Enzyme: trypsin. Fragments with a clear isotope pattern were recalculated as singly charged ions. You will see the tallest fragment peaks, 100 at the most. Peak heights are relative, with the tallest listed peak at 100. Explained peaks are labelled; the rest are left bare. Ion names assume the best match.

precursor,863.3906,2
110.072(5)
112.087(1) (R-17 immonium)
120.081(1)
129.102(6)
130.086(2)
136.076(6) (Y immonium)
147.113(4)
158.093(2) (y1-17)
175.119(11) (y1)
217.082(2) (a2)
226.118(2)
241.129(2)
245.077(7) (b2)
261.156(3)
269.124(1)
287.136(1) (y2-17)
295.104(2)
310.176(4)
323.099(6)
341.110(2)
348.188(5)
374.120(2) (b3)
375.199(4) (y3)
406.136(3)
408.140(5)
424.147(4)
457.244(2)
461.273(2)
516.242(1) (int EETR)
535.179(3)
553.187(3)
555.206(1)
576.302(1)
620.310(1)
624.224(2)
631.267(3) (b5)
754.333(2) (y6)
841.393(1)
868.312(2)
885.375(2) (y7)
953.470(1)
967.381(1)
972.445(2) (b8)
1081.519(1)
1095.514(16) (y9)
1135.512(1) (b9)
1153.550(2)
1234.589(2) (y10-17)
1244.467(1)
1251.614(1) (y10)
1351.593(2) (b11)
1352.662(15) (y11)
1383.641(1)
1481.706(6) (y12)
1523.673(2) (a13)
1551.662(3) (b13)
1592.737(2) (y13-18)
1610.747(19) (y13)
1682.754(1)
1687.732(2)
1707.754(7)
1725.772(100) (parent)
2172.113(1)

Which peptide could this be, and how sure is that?
DEETRPLMYSEAER
Confidence: very high

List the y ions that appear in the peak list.
y1, y3, y6, y7, y9, y10, y11, y12 and y13.

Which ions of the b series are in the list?
b2, b3, b5, b8, b9, b11 and b13.